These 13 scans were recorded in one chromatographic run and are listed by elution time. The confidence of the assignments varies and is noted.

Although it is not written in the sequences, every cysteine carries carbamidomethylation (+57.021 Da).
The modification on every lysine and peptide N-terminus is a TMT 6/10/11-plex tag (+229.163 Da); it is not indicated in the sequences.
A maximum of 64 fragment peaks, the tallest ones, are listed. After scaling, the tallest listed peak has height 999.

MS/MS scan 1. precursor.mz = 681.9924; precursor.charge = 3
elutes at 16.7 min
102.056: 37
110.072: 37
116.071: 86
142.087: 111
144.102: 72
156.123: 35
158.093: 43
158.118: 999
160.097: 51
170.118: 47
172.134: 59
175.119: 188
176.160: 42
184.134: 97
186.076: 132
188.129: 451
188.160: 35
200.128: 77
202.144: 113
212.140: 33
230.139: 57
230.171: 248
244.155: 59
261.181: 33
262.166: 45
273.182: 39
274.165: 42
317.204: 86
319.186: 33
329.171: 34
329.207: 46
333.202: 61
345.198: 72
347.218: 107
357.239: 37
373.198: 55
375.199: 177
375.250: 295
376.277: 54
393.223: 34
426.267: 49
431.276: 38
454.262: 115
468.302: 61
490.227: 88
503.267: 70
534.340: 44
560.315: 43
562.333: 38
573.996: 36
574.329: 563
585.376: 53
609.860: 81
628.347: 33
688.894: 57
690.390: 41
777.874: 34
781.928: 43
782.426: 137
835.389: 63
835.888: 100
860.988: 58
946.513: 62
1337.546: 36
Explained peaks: [(230.171, "cleaved tag"), (175.119, "y1"), (375.199, "y3"), (454.262, "b2"), (835.888, "b12++ M+1"), (490.227, "y4"), (317.204, "b1"), (835.389, "b12++"), (426.267, "a2"), (158.093, "y1-NH3"), (690.390, "b4-NH3"), (102.056, "E immonium"), (110.072, "H immonium"), (1337.546, "y11"), (777.874, "b11++")]
Sequences that fit:
1) SHPRPAE(me)EYEDDAER (confidence 10%)
2) SHPRPAEE(me)YEDDAER (confidence 10%)
3) SHPRPAEEYE(me)DDAER (confidence 10%)
Localization is not certain.

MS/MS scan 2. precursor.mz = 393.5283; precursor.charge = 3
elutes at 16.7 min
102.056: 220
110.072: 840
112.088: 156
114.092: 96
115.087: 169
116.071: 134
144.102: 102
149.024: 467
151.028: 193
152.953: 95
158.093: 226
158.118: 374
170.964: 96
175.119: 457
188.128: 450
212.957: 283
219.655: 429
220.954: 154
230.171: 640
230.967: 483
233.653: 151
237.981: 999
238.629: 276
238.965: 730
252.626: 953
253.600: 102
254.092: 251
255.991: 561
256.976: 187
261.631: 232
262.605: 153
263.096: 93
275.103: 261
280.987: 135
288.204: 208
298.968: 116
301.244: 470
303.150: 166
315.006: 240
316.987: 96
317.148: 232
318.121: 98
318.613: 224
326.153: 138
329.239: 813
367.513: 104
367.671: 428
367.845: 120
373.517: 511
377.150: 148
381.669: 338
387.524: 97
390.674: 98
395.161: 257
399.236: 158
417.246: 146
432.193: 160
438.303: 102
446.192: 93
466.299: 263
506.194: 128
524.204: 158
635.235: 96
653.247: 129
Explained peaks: [(110.072, "H immonium"), (329.239, "b1"), (230.171, "cleaved tag"), (301.244, "a1"), (175.119, "y1"), (381.669, "b4++"), (466.299, "b2"), (317.148, "b3++"), (158.093, "y1-NH3"), (102.056, "E immonium"), (288.204, "y2"), (399.236, "y3-H2O"), (112.088, "R-NH3 immonium"), (233.653, "b2++"), (417.246, "y3"), (438.303, "a2"), (387.524, "p-H2O+++"), (446.192, "b5++")]
Sequences that fit:
1) VHEEEIR + a calcium ion in place of two protons (+37.947 Da) (site open) (confidence 90%)

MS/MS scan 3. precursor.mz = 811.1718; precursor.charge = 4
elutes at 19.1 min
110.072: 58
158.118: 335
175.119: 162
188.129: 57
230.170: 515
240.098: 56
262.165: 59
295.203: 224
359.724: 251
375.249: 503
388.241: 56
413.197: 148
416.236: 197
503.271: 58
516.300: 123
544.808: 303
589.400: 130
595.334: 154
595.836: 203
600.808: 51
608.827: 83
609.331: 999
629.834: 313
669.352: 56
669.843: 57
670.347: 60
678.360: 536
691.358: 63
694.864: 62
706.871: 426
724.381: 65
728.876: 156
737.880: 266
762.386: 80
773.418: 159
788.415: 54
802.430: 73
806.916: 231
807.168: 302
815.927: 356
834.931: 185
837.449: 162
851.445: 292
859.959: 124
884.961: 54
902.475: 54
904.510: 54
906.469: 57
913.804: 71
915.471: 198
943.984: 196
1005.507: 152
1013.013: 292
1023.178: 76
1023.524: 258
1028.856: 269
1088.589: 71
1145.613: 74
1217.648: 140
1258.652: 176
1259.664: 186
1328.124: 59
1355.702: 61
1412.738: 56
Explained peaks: [(609.331, "b8++"), (678.360, "y11++"), (230.170, "cleaved tag"), (706.871, "y12++"), (815.927, "b13++"), (629.834, "y10++"), (544.808, "b7++"), (807.168, "p-NH3++++ M+1"), (851.445, "b14++"), (1013.013, "y19++"), (737.880, "b11++"), (359.724, "y4++"), (806.916, "p-NH3++++"), (295.203, "y3++"), (915.471, "b15++"), (416.236, "b2"), (943.984, "b16++"), (1259.664, "y10 M+1"), (834.931, "y15++"), (1258.652, "y10"), (175.119, "y1"), (728.876, "b11-H2O++"), (1217.648, "b8"), (589.400, "y3"), (516.300, "b6++"), (762.386, "y13-NH3++"), (1023.178, "b26+++"), (1145.613, "y9"), (913.804, "y24+++"), (1355.702, "y11"), (670.347, "y11-NH3++ M+1"), (503.271, "b3"), (906.469, "b15-H2O++"), (669.843, "y11-NH3++"), (669.352, "y11-H2O++"), (388.241, "a2"), (1412.738, "y12"), (904.510, "y6"), (600.808, "b8-NH3++")]
Sequences that fit:
1) GESGNKGEP(ox)GSVGAQGPP(ox)GPSGEEGKR (confidence 70%)

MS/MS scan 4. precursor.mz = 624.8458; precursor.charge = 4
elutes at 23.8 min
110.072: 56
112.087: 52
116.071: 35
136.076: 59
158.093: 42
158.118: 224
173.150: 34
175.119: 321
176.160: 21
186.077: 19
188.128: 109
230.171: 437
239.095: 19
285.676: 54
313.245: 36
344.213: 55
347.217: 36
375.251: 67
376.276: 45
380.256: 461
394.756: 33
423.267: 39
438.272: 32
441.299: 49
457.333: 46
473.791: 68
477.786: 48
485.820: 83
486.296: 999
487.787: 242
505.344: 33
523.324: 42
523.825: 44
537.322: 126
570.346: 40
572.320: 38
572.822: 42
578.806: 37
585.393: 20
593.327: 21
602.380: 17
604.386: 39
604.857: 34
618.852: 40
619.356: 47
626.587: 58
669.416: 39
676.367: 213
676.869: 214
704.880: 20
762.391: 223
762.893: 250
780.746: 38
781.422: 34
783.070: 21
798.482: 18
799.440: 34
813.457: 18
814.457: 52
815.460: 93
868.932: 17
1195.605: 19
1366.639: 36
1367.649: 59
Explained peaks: [(486.296, "y6++"), (380.256, "y4++"), (230.171, "cleaved tag"), (175.119, "y1"), (762.893, "b10++ M+1"), (487.787, "b5++"), (762.391, "b10++"), (676.869, "b8++ M+1"), (676.367, "b8++"), (537.322, "b6++"), (136.076, "Y immonium"), (344.213, "b1"), (112.087, "R-NH3 immonium"), (477.786, "y6-NH3++"), (619.356, "b7++ M+1"), (457.333, "internal KV"), (572.822, "y8++ M+1"), (158.093, "y1-NH3"), (618.852, "b7++"), (570.346, "internal PDK"), (669.416, "internal PDKV"), (423.267, "b4++"), (572.320, "y8++"), (394.756, "b3++"), (704.880, "b9++"), (585.393, "internal KVQ")]
Sequences that fit:
1) NSKGEVYDGDPDKVQR at M+2 (confidence 99%)
Mods: only the fixed ones
Formula: C99[13C]12H179N26[15N]3O35
Order not shown by the fragments: S2-K3, P11-D12, K13-Q15

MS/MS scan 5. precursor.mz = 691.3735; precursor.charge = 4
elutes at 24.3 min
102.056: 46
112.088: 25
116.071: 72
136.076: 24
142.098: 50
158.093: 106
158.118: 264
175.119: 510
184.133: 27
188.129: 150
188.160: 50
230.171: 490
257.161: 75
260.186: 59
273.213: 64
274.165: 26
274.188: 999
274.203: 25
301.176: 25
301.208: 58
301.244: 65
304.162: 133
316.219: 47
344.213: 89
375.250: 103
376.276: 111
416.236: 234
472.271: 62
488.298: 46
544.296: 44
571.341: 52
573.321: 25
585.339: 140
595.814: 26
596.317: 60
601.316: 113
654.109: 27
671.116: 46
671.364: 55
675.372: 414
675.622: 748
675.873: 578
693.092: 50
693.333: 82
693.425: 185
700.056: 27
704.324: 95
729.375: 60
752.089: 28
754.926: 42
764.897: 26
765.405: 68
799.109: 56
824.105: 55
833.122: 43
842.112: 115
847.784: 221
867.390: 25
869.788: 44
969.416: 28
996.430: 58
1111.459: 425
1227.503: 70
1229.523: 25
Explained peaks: [(675.622, "p-CH4SO++++ M+1"), (675.873, "p-CH4SO++++ M+2"), (175.119, "y1"), (230.171, "cleaved tag"), (675.372, "p-CH4SO++++"), (304.162, "y2"), (601.316, "b3"), (158.093, "y1-NH3"), (704.324, "y5"), (344.213, "b1"), (765.405, "y10++"), (472.271, "b2"), (729.375, "b4"), (316.219, "a1"), (102.056, "E immonium"), (595.814, "y7++"), (573.321, "a3"), (112.088, "R-NH3 immonium")]
Sequences that fit:
1) NQEQM(ox)KPLEEKQEE(me)ER (confidence 40%)
2) NQEQM(ox)KPLEEKQE(me)EER (confidence 40%)
Localization is not certain.

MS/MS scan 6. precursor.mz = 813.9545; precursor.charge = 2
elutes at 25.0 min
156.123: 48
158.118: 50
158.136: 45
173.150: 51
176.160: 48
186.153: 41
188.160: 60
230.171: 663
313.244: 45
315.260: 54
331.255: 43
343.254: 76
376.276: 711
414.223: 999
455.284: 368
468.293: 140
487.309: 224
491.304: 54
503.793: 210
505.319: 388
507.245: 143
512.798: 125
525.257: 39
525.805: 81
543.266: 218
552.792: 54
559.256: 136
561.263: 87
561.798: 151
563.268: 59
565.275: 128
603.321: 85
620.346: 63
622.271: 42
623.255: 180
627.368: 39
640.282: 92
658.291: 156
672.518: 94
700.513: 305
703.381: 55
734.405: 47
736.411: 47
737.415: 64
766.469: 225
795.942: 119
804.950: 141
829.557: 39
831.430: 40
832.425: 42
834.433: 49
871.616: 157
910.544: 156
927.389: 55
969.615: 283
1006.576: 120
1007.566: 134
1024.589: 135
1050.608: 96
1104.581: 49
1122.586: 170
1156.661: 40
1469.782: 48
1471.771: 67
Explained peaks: [(376.276, "y1"), (230.171, "cleaved tag"), (505.319, "y2"), (700.513, "b2"), (969.615, "b5"), (487.309, "y2-H2O"), (1122.586, "b6"), (658.291, "y3"), (561.798, "b6++"), (804.950, "p-H2O++"), (672.518, "a2"), (640.282, "y3-H2O"), (343.254, "b1"), (927.389, "y6"), (315.260, "a1"), (552.792, "b6-H2O++"), (1104.581, "b6-H2O"), (627.368, "internal KPGD")]
Sequences that fit:
1) IKPGDDEK plus a calcium ion in place of two protons (+37.947 Da), site not determined (confidence 90%)

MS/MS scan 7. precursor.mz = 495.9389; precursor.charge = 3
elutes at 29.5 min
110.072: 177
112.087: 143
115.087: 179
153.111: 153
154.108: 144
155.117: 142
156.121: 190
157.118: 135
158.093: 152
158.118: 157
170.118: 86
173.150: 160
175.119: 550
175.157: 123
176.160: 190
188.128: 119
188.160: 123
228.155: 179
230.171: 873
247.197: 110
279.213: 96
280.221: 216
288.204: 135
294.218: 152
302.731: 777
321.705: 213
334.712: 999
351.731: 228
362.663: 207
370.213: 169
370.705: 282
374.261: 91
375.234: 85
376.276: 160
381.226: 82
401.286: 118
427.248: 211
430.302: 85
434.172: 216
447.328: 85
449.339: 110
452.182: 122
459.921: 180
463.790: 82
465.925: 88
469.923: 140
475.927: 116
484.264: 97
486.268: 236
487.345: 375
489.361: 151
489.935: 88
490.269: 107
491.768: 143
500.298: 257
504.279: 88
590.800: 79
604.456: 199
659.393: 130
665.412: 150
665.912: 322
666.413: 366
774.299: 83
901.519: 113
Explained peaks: [(230.171, "cleaved tag"), (175.119, "y1"), (370.705, "b2++"), (486.268, "y4-H2O"), (427.248, "b3++"), (294.218, "b1++"), (158.093, "y1-NH3"), (112.087, "R-NH3 immonium"), (491.768, "b4++"), (288.204, "y2"), (490.269, "p-H2O+++ M+1"), (489.935, "p-H2O+++"), (504.279, "y4"), (375.234, "y3"), (590.800, "b6-H2O++")]
Sequences that fit:
1) KDLEESIR with a calcium ion in place of two protons (+37.947 Da); the site is not settled (confidence 90%)

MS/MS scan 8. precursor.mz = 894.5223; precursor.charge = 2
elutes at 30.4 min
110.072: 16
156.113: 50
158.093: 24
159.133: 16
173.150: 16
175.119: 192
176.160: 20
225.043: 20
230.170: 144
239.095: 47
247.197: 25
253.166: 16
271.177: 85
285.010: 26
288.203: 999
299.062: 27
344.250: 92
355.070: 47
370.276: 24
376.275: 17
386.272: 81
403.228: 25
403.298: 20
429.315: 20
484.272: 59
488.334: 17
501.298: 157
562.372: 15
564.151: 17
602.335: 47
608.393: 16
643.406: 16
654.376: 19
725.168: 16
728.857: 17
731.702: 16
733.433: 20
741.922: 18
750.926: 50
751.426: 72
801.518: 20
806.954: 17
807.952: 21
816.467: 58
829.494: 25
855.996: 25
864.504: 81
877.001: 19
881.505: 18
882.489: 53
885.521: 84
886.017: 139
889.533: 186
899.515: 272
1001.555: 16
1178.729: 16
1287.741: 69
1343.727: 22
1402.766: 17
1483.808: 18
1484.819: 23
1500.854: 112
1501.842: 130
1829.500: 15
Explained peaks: [(288.203, "y2"), (175.119, "y1"), (501.298, "b2"), (230.170, "cleaved tag"), (886.017, "p-H2O++ M+1"), (271.177, "y2-NH3"), (885.521, "p-H2O++"), (386.272, "b1"), (751.426, "b10++ M+1"), (1287.741, "y10"), (484.272, "b2-NH3"), (750.926, "b10++"), (158.093, "y1-NH3"), (1484.819, "b10-NH3 M+1"), (741.922, "b10-H2O++"), (1483.808, "b10-NH3"), (1402.766, "y11")]
Sequences that fit:
1) RDSLLIIQW(diox)NIR (confidence 30%)

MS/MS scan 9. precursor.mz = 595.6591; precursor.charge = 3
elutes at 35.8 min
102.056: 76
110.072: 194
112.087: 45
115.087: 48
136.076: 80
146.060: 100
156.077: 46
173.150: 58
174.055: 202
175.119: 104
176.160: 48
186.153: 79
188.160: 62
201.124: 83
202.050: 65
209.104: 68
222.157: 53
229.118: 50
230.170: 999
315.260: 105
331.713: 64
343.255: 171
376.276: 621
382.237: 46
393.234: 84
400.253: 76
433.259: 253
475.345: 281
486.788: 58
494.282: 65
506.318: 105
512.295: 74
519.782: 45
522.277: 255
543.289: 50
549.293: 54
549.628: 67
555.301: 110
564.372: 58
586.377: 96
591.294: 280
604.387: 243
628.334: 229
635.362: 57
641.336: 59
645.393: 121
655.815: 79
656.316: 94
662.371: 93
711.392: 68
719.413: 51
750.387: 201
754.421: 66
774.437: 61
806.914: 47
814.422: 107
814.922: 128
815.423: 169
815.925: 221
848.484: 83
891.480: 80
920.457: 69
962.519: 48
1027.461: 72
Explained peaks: [(230.170, "cleaved tag"), (376.276, "y1"), (475.345, "y2"), (591.294, "b7++"), (604.387, "y3"), (343.255, "b1"), (645.393, "b3-NH3"), (315.260, "a1"), (506.318, "b2"), (586.377, "y3-H2O"), (656.316, "b8++ M+1"), (848.484, "b5"), (136.076, "Y immonium"), (655.815, "b8++"), (102.056, "E immonium"), (920.457, "y5-NH3"), (331.713, "b3++"), (774.437, "b4-NH3"), (719.413, "y4"), (112.087, "R-NH3 immonium")]
Sequences that fit:
1) LYREGW(diox)DEVK (confidence 90%)
Mods: dioxidation on W6
Formula: C75[13C]8H127N17[15N]2O24
Error: +2.5 ppm
Order not shown by the fragments: E4-G5

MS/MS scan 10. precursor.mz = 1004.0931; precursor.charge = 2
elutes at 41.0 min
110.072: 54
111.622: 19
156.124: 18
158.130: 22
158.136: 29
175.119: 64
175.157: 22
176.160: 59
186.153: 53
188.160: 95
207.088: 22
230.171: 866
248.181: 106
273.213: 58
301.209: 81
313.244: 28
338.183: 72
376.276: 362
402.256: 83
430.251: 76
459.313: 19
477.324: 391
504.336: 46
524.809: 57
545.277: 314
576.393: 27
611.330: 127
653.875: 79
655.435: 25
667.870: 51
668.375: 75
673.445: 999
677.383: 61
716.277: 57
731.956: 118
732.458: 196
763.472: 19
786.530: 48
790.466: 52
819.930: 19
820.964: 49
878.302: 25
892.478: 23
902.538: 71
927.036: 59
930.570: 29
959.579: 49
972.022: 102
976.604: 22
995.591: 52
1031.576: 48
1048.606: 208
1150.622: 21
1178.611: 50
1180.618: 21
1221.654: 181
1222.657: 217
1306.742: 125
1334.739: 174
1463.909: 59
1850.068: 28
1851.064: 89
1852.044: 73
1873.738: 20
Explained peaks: [(673.445, "y4"), (230.171, "cleaved tag"), (477.324, "y2"), (376.276, "y1"), (545.277, "b3"), (1222.657, "b6 M+1"), (732.458, "y8++ M+1"), (1221.654, "b6"), (1334.739, "b7"), (611.330, "b6++"), (1306.742, "a7"), (731.956, "y8++"), (402.256, "a2"), (301.209, "b1"), (430.251, "b2"), (668.375, "b7++ M+1"), (902.538, "b4"), (677.383, "internal KEW(kyn)"), (273.213, "a1"), (790.466, "internal KEW(kyn)I"), (667.870, "b7++"), (959.579, "y6-NH3"), (786.530, "y5"), (1031.576, "b5"), (576.393, "y3"), (655.435, "y4-H2O"), (976.604, "y6"), (459.313, "y2-H2O")]
Sequences that fit:
1) AEDKEW(kyn)IPVTK (confidence 90%)
Mods: oxidation to kynurenine on W6
Formula: C83[13C]12H154N17[15N]3O26
Error: +3.0 ppm
Order not shown by the fragments: none

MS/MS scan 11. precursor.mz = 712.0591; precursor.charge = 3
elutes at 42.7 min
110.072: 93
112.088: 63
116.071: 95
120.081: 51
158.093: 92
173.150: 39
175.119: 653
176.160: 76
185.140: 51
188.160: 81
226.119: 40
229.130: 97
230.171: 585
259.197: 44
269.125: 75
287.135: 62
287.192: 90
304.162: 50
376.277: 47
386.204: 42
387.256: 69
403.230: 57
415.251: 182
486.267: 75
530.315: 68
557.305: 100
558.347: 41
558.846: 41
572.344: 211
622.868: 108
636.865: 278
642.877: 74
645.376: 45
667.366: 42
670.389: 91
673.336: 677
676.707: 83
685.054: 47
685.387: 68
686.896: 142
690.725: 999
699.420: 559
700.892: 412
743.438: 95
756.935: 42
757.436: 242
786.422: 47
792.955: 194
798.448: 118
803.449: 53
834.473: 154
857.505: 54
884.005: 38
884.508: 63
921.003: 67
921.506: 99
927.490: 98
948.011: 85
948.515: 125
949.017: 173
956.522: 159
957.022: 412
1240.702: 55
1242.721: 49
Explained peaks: -
Sequences that fit: no reliable match

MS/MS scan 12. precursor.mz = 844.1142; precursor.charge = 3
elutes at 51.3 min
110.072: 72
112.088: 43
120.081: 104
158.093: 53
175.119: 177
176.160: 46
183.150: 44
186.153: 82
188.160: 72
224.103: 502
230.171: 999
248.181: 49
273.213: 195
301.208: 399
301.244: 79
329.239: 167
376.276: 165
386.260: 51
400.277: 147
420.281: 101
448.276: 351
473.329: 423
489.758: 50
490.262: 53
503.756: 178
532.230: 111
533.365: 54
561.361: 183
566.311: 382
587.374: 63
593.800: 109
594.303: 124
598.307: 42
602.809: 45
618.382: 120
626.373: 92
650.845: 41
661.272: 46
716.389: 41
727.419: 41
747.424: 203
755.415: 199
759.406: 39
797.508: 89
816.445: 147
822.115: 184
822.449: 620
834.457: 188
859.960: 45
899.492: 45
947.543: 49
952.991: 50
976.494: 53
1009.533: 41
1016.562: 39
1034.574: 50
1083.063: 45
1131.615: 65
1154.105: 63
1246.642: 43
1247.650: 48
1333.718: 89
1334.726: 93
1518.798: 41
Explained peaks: [(230.171, "cleaved tag"), (822.449, "p-CH4SO+++ M+1"), (301.208, "b1"), (566.311, "y7-CH4SO++"), (448.276, "b2"), (747.424, "b5"), (273.213, "a1"), (834.457, "b6"), (822.115, "p-CH4SO+++"), (561.361, "b3"), (175.119, "y1"), (816.445, "b6-H2O"), (618.382, "b4"), (532.230, "y4-CH4SO"), (120.081, "F immonium"), (420.281, "a2"), (1334.726, "b11 M+1"), (1333.718, "b11"), (1131.615, "y7-CH4SO"), (533.365, "a3"), (158.093, "y1-NH3"), (1034.574, "b8"), (947.543, "b7"), (1247.650, "y8-CH4SO M+1"), (661.272, "y5-CH4SO"), (1246.642, "y8-CH4SO"), (112.088, "R-NH3 immonium"), (598.307, "y7++"), (1016.562, "b8-H2O")]
Sequences that fit:
1) AFLGESISALDIKENCM(ox)R at M+2 (confidence 98%)
Mods: oxidation on M17
Formula: C103[13C]8H184N26[15N]2O34S2
Order not shown by the fragments: A9-D11, I12-M17

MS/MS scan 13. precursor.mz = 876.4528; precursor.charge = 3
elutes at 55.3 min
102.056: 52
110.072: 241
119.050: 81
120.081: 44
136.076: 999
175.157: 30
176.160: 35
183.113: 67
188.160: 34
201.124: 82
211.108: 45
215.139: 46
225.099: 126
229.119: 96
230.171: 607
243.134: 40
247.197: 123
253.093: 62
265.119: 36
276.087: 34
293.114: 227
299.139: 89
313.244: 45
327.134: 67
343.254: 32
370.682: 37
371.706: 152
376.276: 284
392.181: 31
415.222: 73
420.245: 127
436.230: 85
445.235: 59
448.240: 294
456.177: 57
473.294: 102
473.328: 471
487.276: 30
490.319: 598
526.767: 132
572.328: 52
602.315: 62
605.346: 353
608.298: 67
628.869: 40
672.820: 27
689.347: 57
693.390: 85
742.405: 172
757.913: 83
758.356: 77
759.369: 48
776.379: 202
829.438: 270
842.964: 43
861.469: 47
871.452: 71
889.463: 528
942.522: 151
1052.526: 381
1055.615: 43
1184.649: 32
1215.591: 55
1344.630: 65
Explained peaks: [(136.076, "Y immonium"), (230.171, "cleaved tag"), (490.319, "y2"), (889.463, "b6"), (1052.526, "b7"), (605.346, "y3"), (448.240, "b1"), (376.276, "y1"), (829.438, "y5"), (110.072, "H immonium"), (293.114, "internal YE"), (776.379, "b5"), (742.405, "y4"), (371.706, "y4++"), (942.522, "y6"), (420.245, "a1"), (225.099, "internal SH"), (473.294, "y2-NH3"), (229.119, "internal EV"), (299.139, "internal YY-CO"), (201.124, "internal SL"), (415.222, "y5++"), (871.452, "b6-H2O"), (327.134, "internal YY"), (183.113, "internal SL-H2O"), (1344.630, "b9"), (602.315, "b3"), (253.093, "internal HD"), (456.177, "internal YYE"), (689.347, "b4"), (1215.591, "b8"), (102.056, "E immonium"), (861.469, "a6"), (215.139, "internal EI-CO"), (211.108, "internal EV-H2O"), (1055.615, "y7"), (243.134, "internal EI"), (265.119, "internal YE-CO"), (1184.649, "y8"), (392.181, "internal YEV")]
Sequences that fit:
1) W(diox)PGSSLYYEVEILSHDNK (confidence 90%)
Mods: dioxidation on W1
Formula: C114[13C]8H181N25[15N]2O37
Error: +1.7 ppm
Order not shown by the fragments: P2-G3

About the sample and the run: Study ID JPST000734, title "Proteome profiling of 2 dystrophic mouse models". The analysed material came from Mus musculus. Peptides were produced with trypsin as the protease. Mass spectrometer: Q Exactive. Fragmentation method: HCD.